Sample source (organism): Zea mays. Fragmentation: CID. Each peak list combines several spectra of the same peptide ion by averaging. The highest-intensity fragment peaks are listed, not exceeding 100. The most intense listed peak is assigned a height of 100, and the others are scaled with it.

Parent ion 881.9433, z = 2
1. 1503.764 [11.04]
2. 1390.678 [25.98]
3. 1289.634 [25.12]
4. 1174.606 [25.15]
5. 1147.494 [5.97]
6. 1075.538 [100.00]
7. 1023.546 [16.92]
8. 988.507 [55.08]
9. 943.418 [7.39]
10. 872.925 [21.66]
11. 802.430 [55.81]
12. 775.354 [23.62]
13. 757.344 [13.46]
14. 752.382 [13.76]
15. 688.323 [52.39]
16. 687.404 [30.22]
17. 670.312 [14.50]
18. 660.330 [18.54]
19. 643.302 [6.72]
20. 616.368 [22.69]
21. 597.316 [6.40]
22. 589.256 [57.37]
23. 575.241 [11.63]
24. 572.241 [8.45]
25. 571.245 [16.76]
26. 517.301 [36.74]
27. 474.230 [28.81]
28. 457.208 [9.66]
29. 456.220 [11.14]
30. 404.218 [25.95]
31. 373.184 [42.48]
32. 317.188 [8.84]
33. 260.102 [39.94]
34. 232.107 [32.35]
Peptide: C[Carbamidomethyl]VLTDVSWDAVLSAAR
Match confidence: firm
Molecular formula: C76H123N21O25S; Theoretical neutral mass: 1761.8720 Da; Bonds covered: 12 of 15; Taxon: Zea mays; Residues the ladder does not order: C1-V2, A14-R16
Marked peaks: a2+ = 232.107, b2+ = 260.102, y3+ = 317.188, b3+ = 373.184, y4+ = 404.218, b4-H2O+ = 456.220, b4+ = 474.230, y5+ = 517.301, b5-H2O+ = 571.245, b5-H2O+ 13C = 572.241, b5+ = 589.256, y6+ = 616.368, a6+ = 660.330, b6-H2O+ = 670.312, y7+ = 687.404, b6+ = 688.323, y14++ = 752.382, b7-H2O+ = 757.344, b7+ = 775.354, y8+ = 802.430, precursor-H2O++ = 872.925, b8-H2O+ = 943.418, y9+ = 988.507, y10+ = 1075.538, b10+ = 1147.494, y11+ = 1174.606, y12+ = 1289.634, y13+ = 1390.678, y14+ = 1503.764